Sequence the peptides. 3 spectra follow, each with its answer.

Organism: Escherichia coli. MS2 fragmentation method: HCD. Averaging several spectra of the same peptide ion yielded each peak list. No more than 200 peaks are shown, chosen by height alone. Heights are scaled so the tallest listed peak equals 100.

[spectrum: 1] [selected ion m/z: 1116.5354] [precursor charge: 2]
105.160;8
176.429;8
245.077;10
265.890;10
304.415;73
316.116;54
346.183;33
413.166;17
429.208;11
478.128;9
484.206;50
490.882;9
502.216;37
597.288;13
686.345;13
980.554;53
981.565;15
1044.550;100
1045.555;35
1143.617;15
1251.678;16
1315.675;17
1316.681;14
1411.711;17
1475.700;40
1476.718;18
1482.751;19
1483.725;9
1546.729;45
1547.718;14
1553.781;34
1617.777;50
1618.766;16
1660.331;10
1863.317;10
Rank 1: SVDEAIAAC[Carbamidomethyl]GDVPEIM[Oxidation]VIGGGR
Confidence: 90%
Lower-ranked matches: n/a
PTMs: carbamidomethylation on C9 and oxidation on M16
What each peak is: y10 at 1044.550, int. DEA at 316.116, y10-CH4SO at 980.554, y16 at 1617.777, b5-H2O at 484.206, y15 at 1546.729, y14 at 1475.700, b5 at 502.216, y10 13C at 1045.555, y16-CH4SO at 1553.781, y4 at 346.183, y15-CH4SO at 1482.751, y14 13C at 1476.718, b4-H2O at 413.166, y13 at 1315.675, y14-CH4SO at 1411.711, y13-CH4SO at 1251.678, y16 13C at 1618.766, y11 at 1143.617, y10-CH4SO 13C at 981.565, y15 13C at 1547.718, y13 13C at 1316.681, b7 at 686.345, b6-H2O at 597.288, int. DE at 245.077

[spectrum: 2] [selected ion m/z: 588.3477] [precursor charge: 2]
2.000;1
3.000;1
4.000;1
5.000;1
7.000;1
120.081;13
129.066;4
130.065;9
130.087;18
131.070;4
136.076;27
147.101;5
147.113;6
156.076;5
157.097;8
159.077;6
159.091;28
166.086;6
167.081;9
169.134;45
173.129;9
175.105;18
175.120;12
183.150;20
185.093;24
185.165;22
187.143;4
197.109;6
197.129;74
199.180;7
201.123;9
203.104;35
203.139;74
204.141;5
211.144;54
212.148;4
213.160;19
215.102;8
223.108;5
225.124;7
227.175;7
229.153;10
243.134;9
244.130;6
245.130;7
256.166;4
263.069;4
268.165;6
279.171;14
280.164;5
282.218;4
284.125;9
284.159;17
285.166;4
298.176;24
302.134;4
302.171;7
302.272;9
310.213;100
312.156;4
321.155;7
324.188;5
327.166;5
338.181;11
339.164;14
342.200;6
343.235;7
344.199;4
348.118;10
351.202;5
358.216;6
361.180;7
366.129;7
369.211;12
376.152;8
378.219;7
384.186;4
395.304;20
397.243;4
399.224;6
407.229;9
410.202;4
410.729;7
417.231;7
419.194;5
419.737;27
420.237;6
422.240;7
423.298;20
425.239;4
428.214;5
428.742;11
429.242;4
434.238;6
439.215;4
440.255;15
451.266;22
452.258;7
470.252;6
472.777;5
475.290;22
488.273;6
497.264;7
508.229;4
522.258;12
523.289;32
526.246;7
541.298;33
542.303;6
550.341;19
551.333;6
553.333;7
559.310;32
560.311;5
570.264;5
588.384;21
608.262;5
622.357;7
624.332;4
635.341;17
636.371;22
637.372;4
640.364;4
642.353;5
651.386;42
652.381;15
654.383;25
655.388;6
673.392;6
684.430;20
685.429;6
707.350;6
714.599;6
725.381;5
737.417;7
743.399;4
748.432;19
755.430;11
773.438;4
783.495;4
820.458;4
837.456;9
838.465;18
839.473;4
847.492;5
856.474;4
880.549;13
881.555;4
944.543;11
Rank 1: TTLTAAITTVLA
Confidence: 90%
Lower-ranked matches: n/a
PTMs: none
What each peak is: y2 at 203.139, b2 at 203.104, b6-H2O at 541.298, b6 at 559.310, b7-H2O at 654.383, b2-H2O at 185.093, b3-H2O at 298.176, b8-H2O at 755.430, b4 at 417.231, b7-H2O 13C at 655.388, b4-H2O at 399.224, b6-H2O 13C at 542.303, b5 at 488.273, b6 13C at 560.311, y2 13C at 204.141, b8 at 773.438, b9-H2O at 856.474

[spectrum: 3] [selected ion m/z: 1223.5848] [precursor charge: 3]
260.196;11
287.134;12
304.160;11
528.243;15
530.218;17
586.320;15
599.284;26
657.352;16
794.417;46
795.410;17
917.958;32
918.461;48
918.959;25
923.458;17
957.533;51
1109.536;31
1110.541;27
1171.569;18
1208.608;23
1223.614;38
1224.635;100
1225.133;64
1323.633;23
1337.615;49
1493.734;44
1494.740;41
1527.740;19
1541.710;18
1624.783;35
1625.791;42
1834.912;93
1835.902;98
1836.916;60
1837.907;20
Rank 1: TANQDSPLMGEAISGASGFPIMGLDVWEHAYYLK
Confidence: 90%
Lower-ranked matches: n/a
PTMs: none
What each peak is: y15 13C at 1835.902, y15 at 1834.912, y15 13C2 at 1836.916, y15^2 13C at 918.461, y6 at 794.417, y12 at 1493.734, y13 13C at 1625.791, y12 13C at 1494.740, y13 at 1624.783, y15^2 at 917.958, y8 at 1109.536, y8 13C at 1110.541, int. PLMGEA at 599.284, y15^2 13C2 at 918.959, y9 at 1208.608, y10 at 1323.633, y15 13C3 at 1837.907, y6 13C at 795.410, y7 at 923.458, b5 at 530.218, y5 at 657.352, int. PLMGE at 528.243, y4 at 586.320, b3 at 287.134, y2 at 260.196